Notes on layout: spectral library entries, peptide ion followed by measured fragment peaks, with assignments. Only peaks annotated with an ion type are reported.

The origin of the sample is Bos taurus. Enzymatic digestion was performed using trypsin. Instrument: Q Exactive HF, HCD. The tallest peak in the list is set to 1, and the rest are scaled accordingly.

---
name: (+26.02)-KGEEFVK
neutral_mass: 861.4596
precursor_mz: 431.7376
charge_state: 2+
msms:
  - [120.081, 0.598, "F immonium"]
  - [129.102, 0.683, "y1-18"]
  - [130.087, 0.496, "y1-17"]
  - [147.113, 1.000, "y1"]
  - [155.118, 0.245, "b1"]
  - [246.183, 0.175, "y2"]
  - [423.226, 0.538, "p-17(2+)"]
  - [453.197, 0.501, "b4-17"]
  - [470.225, 0.246, "b4"]
  - [589.296, 0.143, "a5"]
  - [600.265, 0.512, "b5-17"]
  - [617.288, 0.356, "b5"]
  - [698.341, 0.139, "b6-18"]
  - [699.339, 0.145, "b6-17"]
  - [708.354, 0.182, "y6"]
Confidence: 0.90

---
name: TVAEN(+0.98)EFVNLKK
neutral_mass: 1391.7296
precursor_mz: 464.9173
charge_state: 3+
msms:
  - [120.081, 0.124, "F immonium"]
  - [129.102, 0.239, "y1-18"]
  - [130.086, 0.085, "y1-17"]
  - [147.113, 0.154, "y1"]
  - [173.128, 1.000, "a2"]
  - [183.113, 0.040, "b2-18"]
  - [201.123, 0.190, "b2"]
  - [275.207, 0.056, "y2"]
  - [496.776, 0.058, "y8(2+)"]
  - [502.335, 0.141, "y4"]
  - [552.289, 0.059, "y9-18(2+)"]
  - [601.403, 0.082, "y5"]
  - [748.470, 0.176, "y6"]
  - [877.512, 0.047, "y7"]
  - [992.537, 0.215, "y8"]
Confidence: 0.99